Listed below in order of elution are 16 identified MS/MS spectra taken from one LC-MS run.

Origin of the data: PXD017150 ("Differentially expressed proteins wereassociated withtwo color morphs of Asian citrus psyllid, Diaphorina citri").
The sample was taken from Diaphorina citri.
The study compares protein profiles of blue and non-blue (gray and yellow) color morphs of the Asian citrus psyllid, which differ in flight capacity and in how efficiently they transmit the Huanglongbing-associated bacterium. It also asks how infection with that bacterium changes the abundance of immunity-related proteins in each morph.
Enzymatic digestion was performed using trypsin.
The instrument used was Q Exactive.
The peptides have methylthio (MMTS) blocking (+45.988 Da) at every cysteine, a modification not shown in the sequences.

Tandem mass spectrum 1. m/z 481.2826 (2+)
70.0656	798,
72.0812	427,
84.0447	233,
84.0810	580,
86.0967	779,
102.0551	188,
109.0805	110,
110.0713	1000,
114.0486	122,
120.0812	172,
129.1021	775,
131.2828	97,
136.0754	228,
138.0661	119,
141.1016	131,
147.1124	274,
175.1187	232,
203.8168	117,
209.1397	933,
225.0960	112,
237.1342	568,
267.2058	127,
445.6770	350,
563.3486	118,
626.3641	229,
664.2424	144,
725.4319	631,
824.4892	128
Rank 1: HVVSGPPLR (99%)
What each peak is: imm P 70.0656 | imm V 72.0812 | imm L/I 86.0967 | imm H 110.0713 | y1 175.1187 | a2 209.1397 | b2 237.1342 | y6 626.3641 | y7 725.4319 | y8 824.4892

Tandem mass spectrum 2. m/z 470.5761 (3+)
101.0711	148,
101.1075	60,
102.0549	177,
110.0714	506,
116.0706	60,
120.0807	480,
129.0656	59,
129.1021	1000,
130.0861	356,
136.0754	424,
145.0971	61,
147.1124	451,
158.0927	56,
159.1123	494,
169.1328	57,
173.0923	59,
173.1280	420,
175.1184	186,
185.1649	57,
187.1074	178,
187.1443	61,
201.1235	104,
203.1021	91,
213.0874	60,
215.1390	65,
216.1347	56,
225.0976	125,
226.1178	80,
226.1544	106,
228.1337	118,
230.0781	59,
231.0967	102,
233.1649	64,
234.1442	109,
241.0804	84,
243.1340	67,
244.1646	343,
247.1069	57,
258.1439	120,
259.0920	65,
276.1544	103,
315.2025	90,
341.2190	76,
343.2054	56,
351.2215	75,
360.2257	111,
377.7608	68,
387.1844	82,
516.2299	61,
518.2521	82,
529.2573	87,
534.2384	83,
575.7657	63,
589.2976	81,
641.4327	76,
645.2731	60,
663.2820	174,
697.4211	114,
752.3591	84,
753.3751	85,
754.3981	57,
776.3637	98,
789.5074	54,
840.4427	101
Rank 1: KKEFTLEEEEK (99%)
What each peak is: a1 101.1075 | imm E 102.0549 | imm F 120.0807 | b2++ 129.1021 | y1-NH3 130.0861 | y1 147.1124 | y3++ 203.1021 | y2-H2O 258.1439 | y2 276.1544 | y3-H2O 387.1844 | y4-H2O 516.2299 | y4 534.2384 | y5-H2O 645.2731 | y5 663.2820 | y6 776.3637

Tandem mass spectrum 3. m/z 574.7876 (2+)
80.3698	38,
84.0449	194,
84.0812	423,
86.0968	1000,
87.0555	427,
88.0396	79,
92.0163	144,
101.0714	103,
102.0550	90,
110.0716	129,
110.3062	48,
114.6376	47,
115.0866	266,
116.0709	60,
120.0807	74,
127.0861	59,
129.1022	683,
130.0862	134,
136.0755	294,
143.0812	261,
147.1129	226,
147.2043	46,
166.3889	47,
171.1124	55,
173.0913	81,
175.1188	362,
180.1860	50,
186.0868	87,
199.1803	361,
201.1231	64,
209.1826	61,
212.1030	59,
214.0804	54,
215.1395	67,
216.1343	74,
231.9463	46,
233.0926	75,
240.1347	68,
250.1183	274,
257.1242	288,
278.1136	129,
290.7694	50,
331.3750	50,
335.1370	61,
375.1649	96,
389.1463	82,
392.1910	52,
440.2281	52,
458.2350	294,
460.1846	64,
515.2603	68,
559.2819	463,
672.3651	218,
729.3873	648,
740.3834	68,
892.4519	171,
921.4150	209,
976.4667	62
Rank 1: AANYGITPADR (99%)
What each peak is: imm L/I 86.0968 | imm N 87.0555 | imm D 88.0396 | a2 115.0866 | imm Y 136.0755 | b2 143.0812 | int. GI 171.1124 | y1 175.1188 | int. AN 186.0868 | int. IT 215.1395 | int. NY-CO 250.1183 | b3 257.1242 | int. NY 278.1136 | int. NYG 335.1370 | y4-H2O 440.2281 | y4 458.2350 | b5-NH3 460.1846 | y5 559.2819 | y6 672.3651 | y7 729.3873 | y8 892.4519

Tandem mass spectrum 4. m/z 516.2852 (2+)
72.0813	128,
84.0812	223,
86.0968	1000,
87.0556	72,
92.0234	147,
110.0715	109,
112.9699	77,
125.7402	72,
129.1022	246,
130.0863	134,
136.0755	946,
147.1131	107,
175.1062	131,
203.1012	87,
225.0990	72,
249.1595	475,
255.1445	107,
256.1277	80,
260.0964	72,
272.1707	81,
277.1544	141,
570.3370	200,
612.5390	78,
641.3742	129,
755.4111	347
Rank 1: LYNAGLQPR (99%)
What each peak is: imm L/I 86.0968 | imm N 87.0556 | imm Y 136.0755 | a2 249.1595 | y2-NH3 255.1445 | y2 272.1707 | b2 277.1544 | y5 570.3370 | y6 641.3742 | y7 755.4111

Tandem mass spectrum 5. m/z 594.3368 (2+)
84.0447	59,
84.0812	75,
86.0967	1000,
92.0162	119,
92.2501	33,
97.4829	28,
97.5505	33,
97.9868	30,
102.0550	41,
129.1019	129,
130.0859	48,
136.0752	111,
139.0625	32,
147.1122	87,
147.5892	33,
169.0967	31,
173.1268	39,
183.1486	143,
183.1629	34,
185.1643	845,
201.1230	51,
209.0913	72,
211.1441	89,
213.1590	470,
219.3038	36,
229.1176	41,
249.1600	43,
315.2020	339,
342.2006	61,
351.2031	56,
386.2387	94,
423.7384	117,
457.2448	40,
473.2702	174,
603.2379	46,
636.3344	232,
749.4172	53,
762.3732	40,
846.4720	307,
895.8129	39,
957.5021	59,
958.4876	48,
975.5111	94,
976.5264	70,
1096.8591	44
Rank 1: IVEPIYSAPAK (99%)
What each peak is: imm E-H2O 84.0447 | imm K-NH3 84.0812 | imm L/I 86.0967 | imm E 102.0550 | y1-H2O 129.1019 | y1-NH3 130.0859 | imm Y 136.0752 | y1 147.1122 | int. AP 169.0967 | int. PI-CO 183.1486 | a2 185.1643 | y2-NH3 201.1230 | int. PI 211.1441 | b2 213.1590 | int. VE 229.1176 | y3 315.2020 | b3 342.2006 | y4 386.2387 | y8++ 423.7384 | y5 473.2702 | y6 636.3344 | y7 749.4172 | y8 846.4720 | y9-H2O 957.5021 | y9-NH3 958.4876 | y9 975.5111

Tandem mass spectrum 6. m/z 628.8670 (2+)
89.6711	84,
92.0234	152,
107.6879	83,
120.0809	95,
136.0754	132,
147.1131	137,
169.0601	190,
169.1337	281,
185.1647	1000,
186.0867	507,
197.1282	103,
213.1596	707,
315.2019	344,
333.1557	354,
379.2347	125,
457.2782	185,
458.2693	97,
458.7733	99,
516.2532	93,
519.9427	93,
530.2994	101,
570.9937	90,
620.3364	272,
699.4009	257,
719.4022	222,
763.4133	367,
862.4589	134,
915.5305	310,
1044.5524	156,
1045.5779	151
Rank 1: IVEPVVYAAPAK (99%)
What each peak is: imm Y 136.0754 | y1 147.1131 | int. PV-CO 169.1337 | a2 185.1647 | int. PV 197.1282 | b2 213.1596 | y3 315.2019 | y5 457.2782 | y9++ 458.2693 | y9++ isotope 458.7733 | int. PVVYA 530.2994 | y6 620.3364 | y7 719.4022 | y9 915.5305

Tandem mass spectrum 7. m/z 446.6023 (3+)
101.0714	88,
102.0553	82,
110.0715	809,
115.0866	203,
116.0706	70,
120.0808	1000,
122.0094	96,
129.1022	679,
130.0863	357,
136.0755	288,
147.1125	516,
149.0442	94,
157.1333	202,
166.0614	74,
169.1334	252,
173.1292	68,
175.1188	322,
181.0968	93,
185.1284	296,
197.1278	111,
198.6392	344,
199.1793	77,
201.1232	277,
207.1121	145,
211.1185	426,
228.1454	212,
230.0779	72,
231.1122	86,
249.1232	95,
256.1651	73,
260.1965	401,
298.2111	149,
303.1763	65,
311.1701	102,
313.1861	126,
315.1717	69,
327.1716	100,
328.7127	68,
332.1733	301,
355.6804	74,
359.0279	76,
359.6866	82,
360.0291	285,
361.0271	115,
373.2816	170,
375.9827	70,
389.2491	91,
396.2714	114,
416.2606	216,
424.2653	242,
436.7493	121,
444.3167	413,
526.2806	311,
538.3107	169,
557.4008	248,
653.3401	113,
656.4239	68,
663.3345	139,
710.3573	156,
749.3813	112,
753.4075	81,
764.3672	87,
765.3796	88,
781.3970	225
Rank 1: ARPVNDGALAILK (99%)
What each peak is: y1-H2O 129.1022 | y1-NH3 130.0863 | y1 147.1125 | b2-NH3 211.1185 | b2 228.1454 | int. ALA 256.1651 | y2 260.1965 | int. LAI 298.2111 | int. PVN 311.1701 | int. GALA 313.1861 | b6++ 327.1716 | b7++ 355.6804 | y3 373.2816 | a4 396.2714 | b4 424.2653 | y4 444.3167 | b5 538.3107 | y5 557.4008 | b6 653.3401 | b7 710.3573 | b8-NH3 764.3672 | b8 781.3970

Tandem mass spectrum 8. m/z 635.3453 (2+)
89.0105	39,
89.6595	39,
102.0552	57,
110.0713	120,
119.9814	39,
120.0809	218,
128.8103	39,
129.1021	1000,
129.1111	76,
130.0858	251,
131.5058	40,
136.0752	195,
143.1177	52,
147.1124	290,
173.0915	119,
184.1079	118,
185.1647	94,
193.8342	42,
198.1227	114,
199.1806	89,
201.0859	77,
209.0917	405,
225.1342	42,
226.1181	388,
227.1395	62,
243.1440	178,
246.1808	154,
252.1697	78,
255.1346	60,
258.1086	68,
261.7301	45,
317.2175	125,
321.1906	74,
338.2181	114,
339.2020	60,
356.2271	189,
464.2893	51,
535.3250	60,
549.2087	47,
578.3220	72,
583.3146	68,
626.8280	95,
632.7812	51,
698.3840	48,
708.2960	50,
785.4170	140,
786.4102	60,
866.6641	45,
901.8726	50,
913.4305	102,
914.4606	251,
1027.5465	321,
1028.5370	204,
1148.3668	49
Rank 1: NKLESYAFAVK (99%)
What each peak is: imm E 102.0552 | imm F 120.0809 | y1-H2O 129.1021 | y1-NH3 130.0858 | imm Y 136.0752 | y1 147.1124 | b2-H2O 225.1342 | b2-NH3 226.1181 | b2 243.1440 | y2 246.1808 | y3 317.2175 | b3-H2O 338.2181 | b3-NH3 339.2020 | b3 356.2271 | y4 464.2893 | y5 535.3250 | y10++ 578.3220 | precursor-NH3++ 626.8280 | y6 698.3840 | y7 785.4170 | y8 914.4606 | y9 1027.5465

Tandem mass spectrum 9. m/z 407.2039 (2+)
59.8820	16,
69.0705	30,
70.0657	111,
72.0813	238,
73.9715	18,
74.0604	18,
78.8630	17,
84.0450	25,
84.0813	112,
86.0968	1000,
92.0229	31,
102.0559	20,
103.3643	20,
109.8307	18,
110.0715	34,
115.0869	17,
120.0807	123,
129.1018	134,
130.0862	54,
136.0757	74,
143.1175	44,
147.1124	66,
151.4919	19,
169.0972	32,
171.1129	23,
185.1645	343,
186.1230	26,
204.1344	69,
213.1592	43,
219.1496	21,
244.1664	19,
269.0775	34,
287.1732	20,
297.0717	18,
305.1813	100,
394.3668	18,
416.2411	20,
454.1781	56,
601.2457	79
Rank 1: IVFCTGK (99%)
What each peak is: imm V 72.0813 | imm T 74.0604 | imm K-NH3 84.0813 | imm L/I 86.0968 | imm F 120.0807 | y1-H2O 129.1018 | y1-NH3 130.0862 | y1 147.1124 | a2 185.1645 | y2-H2O 186.1230 | y2 204.1344 | b2 213.1592 | int. FC-CO 269.0775 | y3-H2O 287.1732 | int. FC 297.0717 | y3 305.1813 | y4 454.1781 | y5 601.2457

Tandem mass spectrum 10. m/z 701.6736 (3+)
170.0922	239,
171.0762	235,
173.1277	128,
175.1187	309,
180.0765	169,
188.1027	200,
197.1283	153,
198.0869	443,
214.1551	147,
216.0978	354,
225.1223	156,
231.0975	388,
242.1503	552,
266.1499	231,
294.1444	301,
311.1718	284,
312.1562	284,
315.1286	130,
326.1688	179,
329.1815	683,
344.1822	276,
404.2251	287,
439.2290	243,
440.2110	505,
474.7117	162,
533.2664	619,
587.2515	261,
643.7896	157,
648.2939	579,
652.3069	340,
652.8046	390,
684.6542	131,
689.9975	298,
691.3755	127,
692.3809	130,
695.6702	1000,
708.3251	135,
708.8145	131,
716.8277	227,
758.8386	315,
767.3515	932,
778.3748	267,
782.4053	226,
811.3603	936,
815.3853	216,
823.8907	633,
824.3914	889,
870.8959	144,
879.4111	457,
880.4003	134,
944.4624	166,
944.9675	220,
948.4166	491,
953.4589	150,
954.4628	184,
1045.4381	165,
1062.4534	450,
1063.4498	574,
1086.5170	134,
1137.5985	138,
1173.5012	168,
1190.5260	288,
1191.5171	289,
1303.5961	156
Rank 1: QSLQLTELQNHYDETQR (99%)
What each peak is: y1 175.1187 | a2 188.1027 | b2-H2O 198.0869 | int. LQ-CO 214.1551 | b2 216.0978 | int. TE 231.0975 | int. LQ 242.1503 | b3-H2O 311.1718 | b3-NH3 312.1562 | int. LTE-H2O 326.1688 | b3 329.1815 | int. LTE 344.1822 | y3 404.2251 | b4-H2O 439.2290 | b4-NH3 440.2110 | y7++ 474.7117 | y4 533.2664 | y9-NH3++ 587.2515 | y10-NH3++ 643.7896 | y5 648.2939 | y10++ 652.3069 | y10++ isotope 652.8046 | precursor-H2O+++ 695.6702 | y11++ 716.8277 | y12-NH3++ 758.8386 | y12++ 767.3515 | b7-H2O 782.4053 | y6 811.3603 | y13-NH3++ 815.3853 | y13++ 823.8907 | y13++ isotope 824.3914 | y14-NH3++ 879.4111 | y15++ 944.4624 | y15++ isotope 944.9675 | y7 948.4166 | y8-NH3 1045.4381 | y8 1062.4534 | y8 isotope 1063.4498 | b10-H2O 1137.5985 | y9-NH3 1173.5012 | y9 1190.5260 | y10 1303.5961

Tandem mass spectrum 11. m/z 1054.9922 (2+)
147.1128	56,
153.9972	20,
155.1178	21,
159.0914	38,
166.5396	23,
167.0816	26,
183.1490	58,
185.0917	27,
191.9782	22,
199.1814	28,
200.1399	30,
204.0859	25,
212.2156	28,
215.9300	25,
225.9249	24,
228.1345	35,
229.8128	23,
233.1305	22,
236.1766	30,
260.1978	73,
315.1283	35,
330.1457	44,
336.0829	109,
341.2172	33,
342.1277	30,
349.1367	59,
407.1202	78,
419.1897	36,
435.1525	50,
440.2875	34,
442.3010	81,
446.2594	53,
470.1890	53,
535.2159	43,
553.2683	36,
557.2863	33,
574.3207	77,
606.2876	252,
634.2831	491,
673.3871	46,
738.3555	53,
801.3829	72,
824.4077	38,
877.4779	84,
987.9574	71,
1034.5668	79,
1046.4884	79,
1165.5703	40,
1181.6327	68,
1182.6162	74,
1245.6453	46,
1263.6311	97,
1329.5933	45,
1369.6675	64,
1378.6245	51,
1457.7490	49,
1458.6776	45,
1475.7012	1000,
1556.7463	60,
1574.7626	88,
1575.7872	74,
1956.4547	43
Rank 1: KACWVPDEQEGFVQGEIK (99%)
What each peak is: y1 147.1128 | imm W 159.0914 | b2 200.1399 | int. VQ 228.1345 | y2 260.1978 | int. QEG 315.1283 | int. CW 336.0829 | int. PDE 342.1277 | b3 349.1367 | int. ACW 407.1202 | int. CWV 435.1525 | y4 446.2594 | int. PDEQ 470.1890 | b4 535.2159 | y5 574.3207 | a5 606.2876 | b5 634.2831 | y6 673.3871 | y13++ 738.3555 | y8 877.4779 | precursor-NH3++ 1046.4884 | y11 1263.6311 | y13-NH3 1458.6776 | y13 1475.7012 | y14-H2O 1556.7463 | y14 1574.7626

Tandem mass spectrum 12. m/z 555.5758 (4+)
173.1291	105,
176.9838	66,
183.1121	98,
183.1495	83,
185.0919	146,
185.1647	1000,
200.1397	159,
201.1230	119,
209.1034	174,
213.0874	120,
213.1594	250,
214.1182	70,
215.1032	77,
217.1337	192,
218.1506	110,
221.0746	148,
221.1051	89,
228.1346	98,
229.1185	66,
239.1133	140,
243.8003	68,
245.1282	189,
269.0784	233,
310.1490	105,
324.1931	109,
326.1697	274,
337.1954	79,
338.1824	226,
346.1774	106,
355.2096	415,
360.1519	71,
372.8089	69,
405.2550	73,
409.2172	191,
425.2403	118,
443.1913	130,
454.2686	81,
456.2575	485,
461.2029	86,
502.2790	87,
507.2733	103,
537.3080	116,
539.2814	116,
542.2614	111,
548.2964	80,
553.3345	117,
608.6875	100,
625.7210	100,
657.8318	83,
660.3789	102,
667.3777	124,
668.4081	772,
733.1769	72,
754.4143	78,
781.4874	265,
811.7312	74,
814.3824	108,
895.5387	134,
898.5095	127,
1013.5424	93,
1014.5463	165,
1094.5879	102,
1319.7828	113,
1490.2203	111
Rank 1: VIDPFTVKPLDVNLIVTHAK (90%)
What each peak is: int. DP-CO 185.0919 | a2 185.1647 | y2-H2O 200.1397 | y2-NH3 201.1230 | int. HA 209.1034 | int. DP 213.0874 | b2 213.1594 | int. VN 214.1182 | int. DV 215.1032 | int. PF-CO 217.1337 | y2 218.1506 | int. TH-H2O 221.1051 | int. NL 228.1346 | int. ID 229.1185 | int. TH 239.1133 | int. PF 245.1282 | int. THA 310.1490 | int. IDP 326.1697 | y3-NH3 338.1824 | int. PFT 346.1774 | y3 355.2096 | int. VTHA 409.2172 | b4 425.2403 | int. KPLD 454.2686 | y4 456.2575 | int. DPFT 461.2029 | y5-H2O 537.3080 | int. PLDVN 539.2814 | y6 668.4081 | b7-H2O 754.4143 | y7 781.4874 | y8 895.5387 | y12 1319.7828

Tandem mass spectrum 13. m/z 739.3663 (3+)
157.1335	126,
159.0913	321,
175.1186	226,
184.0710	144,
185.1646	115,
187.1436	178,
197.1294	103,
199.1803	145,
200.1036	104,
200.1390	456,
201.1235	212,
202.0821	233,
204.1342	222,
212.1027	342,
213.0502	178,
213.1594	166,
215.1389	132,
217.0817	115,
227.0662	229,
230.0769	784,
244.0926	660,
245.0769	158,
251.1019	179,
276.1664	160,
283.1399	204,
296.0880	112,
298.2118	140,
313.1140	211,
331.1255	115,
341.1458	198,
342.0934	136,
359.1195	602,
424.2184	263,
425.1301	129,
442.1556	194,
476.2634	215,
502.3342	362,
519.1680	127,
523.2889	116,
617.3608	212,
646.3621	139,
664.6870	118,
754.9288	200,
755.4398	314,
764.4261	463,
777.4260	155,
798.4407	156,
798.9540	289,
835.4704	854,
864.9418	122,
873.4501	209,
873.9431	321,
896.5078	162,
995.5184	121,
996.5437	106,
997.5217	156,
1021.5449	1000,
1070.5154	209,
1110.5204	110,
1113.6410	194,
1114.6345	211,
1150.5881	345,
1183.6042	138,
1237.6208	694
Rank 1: NDEICSPNAIGHAVLLVGYGK (90%)
What each peak is: a2 202.0821 | y2 204.1342 | b2-NH3 213.0502 | b2 230.0769 | int. PNA 283.1399 | a3 331.1255 | b3-NH3 342.0934 | b3 359.1195 | y4 424.2184 | y5 523.2889 | y15++ 754.9288 | y16++ 798.4407 | y11 1113.6410 | y11 isotope 1114.6345

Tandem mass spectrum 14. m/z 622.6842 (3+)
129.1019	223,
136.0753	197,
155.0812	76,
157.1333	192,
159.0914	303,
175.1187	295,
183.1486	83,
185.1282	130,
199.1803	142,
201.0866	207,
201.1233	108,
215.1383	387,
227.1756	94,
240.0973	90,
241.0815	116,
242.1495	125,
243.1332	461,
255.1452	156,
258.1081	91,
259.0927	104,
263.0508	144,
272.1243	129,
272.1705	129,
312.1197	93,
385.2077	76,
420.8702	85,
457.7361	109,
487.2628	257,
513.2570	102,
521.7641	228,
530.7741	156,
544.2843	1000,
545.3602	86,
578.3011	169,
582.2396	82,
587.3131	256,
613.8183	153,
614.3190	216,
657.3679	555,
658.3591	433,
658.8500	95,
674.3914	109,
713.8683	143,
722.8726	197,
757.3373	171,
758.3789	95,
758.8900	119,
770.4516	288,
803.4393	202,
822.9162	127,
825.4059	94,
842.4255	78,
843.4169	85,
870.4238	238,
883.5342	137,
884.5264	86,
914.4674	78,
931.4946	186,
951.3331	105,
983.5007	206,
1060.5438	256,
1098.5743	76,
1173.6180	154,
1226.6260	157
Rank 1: IAGAEEADLILLIGTNPR (99%)
What each peak is: a2 157.1333 | y1 175.1187 | b2 185.1282 | int. GAE-H2O 240.0973 | b3 242.1495 | y2-NH3 255.1452 | int. GAE 258.1081 | y2 272.1705 | y4 487.2628 | y5 544.2843 | y6 657.3679 | b8 757.3373 | y7 770.4516 | a9 842.4255 | b9 870.4238 | y8 883.5342 | b10 983.5007

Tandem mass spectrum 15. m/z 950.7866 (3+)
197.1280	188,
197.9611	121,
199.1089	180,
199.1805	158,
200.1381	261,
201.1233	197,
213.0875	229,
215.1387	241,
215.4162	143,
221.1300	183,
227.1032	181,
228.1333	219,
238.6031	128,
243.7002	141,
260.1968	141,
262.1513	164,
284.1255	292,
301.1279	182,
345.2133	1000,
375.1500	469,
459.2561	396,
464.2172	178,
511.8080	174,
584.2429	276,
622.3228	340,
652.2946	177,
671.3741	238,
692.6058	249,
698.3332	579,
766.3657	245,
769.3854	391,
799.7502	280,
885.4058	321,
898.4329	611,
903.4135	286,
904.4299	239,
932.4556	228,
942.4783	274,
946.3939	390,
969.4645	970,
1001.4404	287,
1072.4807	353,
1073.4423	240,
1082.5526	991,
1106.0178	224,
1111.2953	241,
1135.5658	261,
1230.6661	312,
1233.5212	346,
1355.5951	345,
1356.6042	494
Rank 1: SGETPPPGFMAPDAWNILAEFYNPTK (90%)
What each peak is: int. TP 199.1089 | int. NI-CO 200.1381 | int. PD 213.0875 | y4-H2O++ 221.1300 | int. NI 228.1333 | int. APD 284.1255 | int. WN 301.1279 | y3 345.2133 | b4 375.1500 | y4 459.2561 | int. PDAWN 584.2429 | y5 622.3228 | y6 769.3854 | y7 898.4329 | y8 969.4645 | b10 1001.4404 | b11 1072.4807 | y9 1082.5526 | b14 1355.5951 | b14 isotope 1356.6042

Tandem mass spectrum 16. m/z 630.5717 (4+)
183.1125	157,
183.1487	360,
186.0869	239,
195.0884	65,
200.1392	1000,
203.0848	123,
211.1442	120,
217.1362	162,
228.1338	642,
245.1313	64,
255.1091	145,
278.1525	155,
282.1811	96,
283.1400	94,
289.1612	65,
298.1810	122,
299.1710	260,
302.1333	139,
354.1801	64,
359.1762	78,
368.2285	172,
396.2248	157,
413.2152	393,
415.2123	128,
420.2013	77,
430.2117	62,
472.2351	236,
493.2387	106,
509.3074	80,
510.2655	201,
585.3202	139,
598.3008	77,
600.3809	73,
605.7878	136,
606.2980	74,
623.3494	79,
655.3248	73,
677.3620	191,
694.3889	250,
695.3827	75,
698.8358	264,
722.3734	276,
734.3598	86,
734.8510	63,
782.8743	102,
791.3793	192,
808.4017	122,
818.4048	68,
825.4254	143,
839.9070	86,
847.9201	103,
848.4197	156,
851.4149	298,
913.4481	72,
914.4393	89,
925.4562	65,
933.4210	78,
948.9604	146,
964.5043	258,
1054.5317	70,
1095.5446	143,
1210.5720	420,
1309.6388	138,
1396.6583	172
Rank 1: NIANPIAMLNASVDMLEHLGHMK (99%)
What each peak is: int. PI-CO 183.1487 | int. AN 186.0869 | int. GH 195.0884 | a2 200.1392 | int. AM 203.0848 | int. PI 211.1442 | int. ML-CO 217.1362 | b2 228.1338 | int. ML 245.1313 | y2 278.1525 | int. PIA 282.1811 | int. ANP 283.1400 | b3 299.1710 | int. SVD 302.1333 | int. MLN 359.1762 | int. IANP 396.2248 | b4 413.2152 | y3 415.2123 | int. AMLN 430.2117 | y4 472.2351 | b5-NH3 493.2387 | b5 510.2655 | y5 585.3202 | y10++ 605.7878 | b6 623.3494 | y11++ 655.3248 | b7-NH3 677.3620 | b7 694.3889 | y12++ 698.8358 | y6 722.3734 | y13++ 734.3598 | y14-NH3++ 782.8743 | y14++ 791.3793 | b8-NH3 808.4017 | b8 825.4254 | y15++ 847.9201 | y15++ isotope 848.4197 | y7 851.4149 | y16++ 913.4481 | y17++ 948.9604 | y8 964.5043 | y9 1095.5446 | y10 1210.5720 | y11 1309.6388 | y12 1396.6583